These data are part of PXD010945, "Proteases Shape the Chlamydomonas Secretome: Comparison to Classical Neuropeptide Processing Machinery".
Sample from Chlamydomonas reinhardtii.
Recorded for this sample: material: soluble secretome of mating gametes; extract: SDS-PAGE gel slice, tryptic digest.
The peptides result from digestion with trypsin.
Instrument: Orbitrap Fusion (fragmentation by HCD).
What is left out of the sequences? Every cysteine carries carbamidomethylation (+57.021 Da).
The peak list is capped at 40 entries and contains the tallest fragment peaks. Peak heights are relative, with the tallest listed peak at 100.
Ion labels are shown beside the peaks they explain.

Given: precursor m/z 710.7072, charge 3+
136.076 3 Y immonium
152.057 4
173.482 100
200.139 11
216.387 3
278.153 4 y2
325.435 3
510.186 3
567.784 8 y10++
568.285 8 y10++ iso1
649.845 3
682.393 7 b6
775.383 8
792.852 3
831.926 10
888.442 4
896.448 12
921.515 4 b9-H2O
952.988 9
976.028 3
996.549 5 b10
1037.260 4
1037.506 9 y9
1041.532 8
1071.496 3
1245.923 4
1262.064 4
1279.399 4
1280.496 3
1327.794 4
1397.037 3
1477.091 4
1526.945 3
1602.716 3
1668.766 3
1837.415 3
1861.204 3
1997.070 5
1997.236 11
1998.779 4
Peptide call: LPNPFIIGSGPPGTNYQVMK
Confidence in the match: 60%
Lower-ranked matches: none of these, 40%
Observed mass: 2129.100 Da